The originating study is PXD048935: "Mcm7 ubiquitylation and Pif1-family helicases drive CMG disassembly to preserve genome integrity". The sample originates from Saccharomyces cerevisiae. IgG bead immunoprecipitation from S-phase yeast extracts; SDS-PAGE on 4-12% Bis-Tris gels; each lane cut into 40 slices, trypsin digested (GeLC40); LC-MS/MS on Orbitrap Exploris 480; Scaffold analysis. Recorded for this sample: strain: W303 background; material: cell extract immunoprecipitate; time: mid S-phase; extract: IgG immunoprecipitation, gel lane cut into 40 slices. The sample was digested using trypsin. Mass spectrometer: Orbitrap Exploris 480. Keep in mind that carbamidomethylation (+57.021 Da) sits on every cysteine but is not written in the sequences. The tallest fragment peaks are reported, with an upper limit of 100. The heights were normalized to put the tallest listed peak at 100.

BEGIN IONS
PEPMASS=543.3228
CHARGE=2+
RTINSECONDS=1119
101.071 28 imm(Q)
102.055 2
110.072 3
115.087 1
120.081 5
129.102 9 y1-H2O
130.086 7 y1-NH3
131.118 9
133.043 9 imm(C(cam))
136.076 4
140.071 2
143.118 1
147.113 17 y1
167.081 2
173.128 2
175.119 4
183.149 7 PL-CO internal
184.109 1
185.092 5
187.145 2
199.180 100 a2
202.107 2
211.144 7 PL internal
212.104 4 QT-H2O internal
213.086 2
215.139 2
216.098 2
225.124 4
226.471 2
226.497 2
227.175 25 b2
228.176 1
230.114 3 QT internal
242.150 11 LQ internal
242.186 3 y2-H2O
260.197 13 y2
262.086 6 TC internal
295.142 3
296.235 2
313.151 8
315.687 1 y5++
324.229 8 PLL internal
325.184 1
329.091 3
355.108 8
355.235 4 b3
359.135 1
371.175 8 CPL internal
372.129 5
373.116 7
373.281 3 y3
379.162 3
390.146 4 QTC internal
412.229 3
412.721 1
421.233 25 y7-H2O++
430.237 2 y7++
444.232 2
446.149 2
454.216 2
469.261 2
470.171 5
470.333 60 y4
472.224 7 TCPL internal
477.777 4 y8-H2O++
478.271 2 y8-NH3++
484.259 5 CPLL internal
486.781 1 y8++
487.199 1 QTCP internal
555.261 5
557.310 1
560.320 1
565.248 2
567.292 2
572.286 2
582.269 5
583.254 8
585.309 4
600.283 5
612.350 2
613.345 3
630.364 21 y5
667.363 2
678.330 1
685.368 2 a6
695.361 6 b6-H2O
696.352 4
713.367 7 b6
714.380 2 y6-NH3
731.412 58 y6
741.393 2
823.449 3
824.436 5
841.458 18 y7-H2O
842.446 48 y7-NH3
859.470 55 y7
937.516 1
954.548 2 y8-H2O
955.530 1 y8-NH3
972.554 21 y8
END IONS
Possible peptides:
#1 ILQTCPLLK (very high)
Mods: only the fixed ones; Chemical formula: C49H88N12O13S; Calculated monoisotopic mass: 1084.6315 Da; Precursor mass error: -0.4 ppm; Matched intensity: 78%; From protein: Protein DIA2 (DIA2, Q08496); Termini: one end was not made by the enzyme